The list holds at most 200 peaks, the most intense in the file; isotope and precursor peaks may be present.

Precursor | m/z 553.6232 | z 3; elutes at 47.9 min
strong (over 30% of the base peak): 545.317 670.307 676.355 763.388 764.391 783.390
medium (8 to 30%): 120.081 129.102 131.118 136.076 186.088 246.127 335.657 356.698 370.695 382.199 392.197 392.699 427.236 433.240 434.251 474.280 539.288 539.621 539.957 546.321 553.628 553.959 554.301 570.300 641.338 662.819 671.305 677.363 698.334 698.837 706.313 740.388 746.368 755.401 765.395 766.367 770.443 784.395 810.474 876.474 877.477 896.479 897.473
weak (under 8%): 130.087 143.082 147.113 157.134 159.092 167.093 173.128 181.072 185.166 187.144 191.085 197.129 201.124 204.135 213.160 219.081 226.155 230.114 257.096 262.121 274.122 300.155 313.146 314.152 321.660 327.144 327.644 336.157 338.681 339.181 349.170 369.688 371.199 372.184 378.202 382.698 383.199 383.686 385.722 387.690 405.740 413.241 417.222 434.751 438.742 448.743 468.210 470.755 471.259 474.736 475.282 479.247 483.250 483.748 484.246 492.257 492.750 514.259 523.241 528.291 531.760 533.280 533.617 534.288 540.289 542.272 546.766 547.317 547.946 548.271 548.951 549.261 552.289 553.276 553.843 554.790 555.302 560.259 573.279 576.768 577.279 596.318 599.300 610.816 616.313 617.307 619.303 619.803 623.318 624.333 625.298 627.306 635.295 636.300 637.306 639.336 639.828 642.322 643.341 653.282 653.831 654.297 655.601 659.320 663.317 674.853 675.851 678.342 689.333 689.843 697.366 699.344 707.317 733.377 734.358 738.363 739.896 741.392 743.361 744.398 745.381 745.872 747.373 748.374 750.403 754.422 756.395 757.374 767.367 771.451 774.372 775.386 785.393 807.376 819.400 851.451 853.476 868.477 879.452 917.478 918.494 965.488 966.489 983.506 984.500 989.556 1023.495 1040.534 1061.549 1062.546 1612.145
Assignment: [+43.0058]-HDRAFLLSMANRGK, probability 0.99
Modified residues: carbamylation on the N-terminus | Monoisotopic mass: 1657.8471 Da | Explained intensity: 55% | Bond coverage: 10 of 13 | Organism: Homo sapiens | Neutral mass: 1657.848 Da | Residues the ladder does not order: D2-A4, N11-R12
Assigned peaks: 763.388 = y7 | 783.390 = b6 | 545.317 = y5 | 764.391 = y7 M+1 | 676.355 = y6 | 670.307 = b5 | 784.395 = b6 M+1 | 876.474 = y8 | 335.657 = b5²⁺ | 392.197 = b6²⁺ | 766.367 = b6-NH3 | 765.395 = y7 M+2 | 129.102 = y1-H2O | 120.081 = Imm-F | 877.477 = y8 M+1 | 746.368 = y7-NH3 | 755.401 = a6 | 671.305 = b5 M+1 | 546.321 = y5 M+1 | 677.363 = y6 M+1 | 474.280 = y4 | 392.699 = b6²⁺ M+1 | 896.479 = b7 | 553.959 = precursor³⁺ M+1 | 382.199 = y7²⁺ | 553.628 = precursor³⁺ | 186.088 = AN internal | 338.681 = y6²⁺ | 147.113 = y1 | 383.686 = b6-NH3²⁺ | 492.257 = b8²⁺ | 785.393 = b6 M+2 | 448.743 = b7²⁺ | 767.367 = b6-NH3 M+1 | 653.282 = b5-NH3 | 204.135 = y2 | 483.250 = b8-H2O²⁺ | 747.373 = y7-NH3 M+1 | 130.087 = y1-NH3 | 983.506 = b8 | 739.896 = y13²⁺ | 327.144 = b5-NH3²⁺ | 965.488 = b8-H2O | 483.748 = b8-H2O²⁺ M+1 | 745.381 = y7-H2O | 523.241 = b4 | 966.489 = b8-H2O M+1 | 547.946 = precursor-NH3³⁺ | 879.452 = b7-NH3 | 382.698 = y7²⁺ M+1 | 748.374 = y7-NH3 M+2 | 475.282 = y4 M+1 | 262.121 = b4²⁺ | 989.556 = y9 | 336.157 = b5²⁺ M+1 | 438.742 = y8²⁺ | 201.124 = LS internal | 868.477 = a7 | 528.291 = y5-NH3 | 191.085 = SM-CO internal | 549.261 = b9-NH3²⁺ | 339.181 = y6²⁺ M+1 | 173.128 = LS-CO internal | 484.246 = b8-H2O²⁺ M+2 | 181.072 = b1 | 383.199 = y7²⁺ M+2 | 327.644 = b5-NH3²⁺ M+1 | 219.081 = SM internal

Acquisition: The biological material was derived from Homo sapiens. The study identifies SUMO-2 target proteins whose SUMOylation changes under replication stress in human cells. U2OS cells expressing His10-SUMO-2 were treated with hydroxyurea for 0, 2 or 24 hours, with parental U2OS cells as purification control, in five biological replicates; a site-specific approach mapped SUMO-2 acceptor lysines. Recorded for this sample: strain: U2OS; treatment: hydroxyurea; time: 2 h; extract: His10-SUMO-2 conjugate purification (denaturing). Protease: trypsin. Method used for fragmentation: HCD.